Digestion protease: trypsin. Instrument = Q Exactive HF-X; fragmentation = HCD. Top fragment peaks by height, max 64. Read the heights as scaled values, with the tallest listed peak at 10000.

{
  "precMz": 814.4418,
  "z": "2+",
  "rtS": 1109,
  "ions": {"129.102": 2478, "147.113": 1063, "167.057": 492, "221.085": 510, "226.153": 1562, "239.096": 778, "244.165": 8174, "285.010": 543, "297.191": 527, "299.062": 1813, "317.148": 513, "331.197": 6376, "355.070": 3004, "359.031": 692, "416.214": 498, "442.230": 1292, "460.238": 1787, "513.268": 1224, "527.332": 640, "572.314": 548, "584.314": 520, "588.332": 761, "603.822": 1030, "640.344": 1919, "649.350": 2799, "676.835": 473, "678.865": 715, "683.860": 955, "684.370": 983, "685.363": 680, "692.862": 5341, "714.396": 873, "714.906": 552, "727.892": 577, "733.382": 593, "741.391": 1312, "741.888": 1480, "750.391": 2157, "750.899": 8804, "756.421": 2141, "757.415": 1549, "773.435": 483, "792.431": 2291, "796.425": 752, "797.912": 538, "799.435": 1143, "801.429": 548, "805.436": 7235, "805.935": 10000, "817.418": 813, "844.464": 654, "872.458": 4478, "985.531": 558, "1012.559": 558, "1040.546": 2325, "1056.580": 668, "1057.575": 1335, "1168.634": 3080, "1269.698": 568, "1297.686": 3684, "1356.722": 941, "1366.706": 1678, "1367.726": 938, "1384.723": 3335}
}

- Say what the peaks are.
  [(129.102, "y1-H2O"), (147.113, "y1"), (226.153, "y2-H2O"), (244.165, "y2"), (297.191, "internal-PAK"), (317.148, "b3"), (331.197, "y3"), (416.214, "b4"), (442.230, "y4-H2O"), (460.238, "y4"), (513.268, "internal-PAKES"), (572.314, "b5"), (588.332, "y5"), (640.344, "b13-H2O^2"), (649.350, "b13^2"), (683.860, "b14-H2O^2"), (692.862, "b14^2"), (714.396, "b7"), (741.391, "b15^2"), (741.888, "b15^2 isotope"), (756.421, "y7"), (801.429, "b8"), (805.436, "precursor-H2O^2"), (805.935, "precursor-NH3^2"), (844.464, "a9"), (872.458, "b9"), (985.531, "y10"), (1012.559, "a11"), (1040.546, "b11"), (1056.580, "y11"), (1168.634, "b12"), (1269.698, "a13"), (1297.686, "b13"), (1356.722, "a14"), (1366.706, "b14-H2O"), (1384.723, "b14")]

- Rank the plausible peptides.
  TSQVRAASAPAKESPK (confidence 0.99)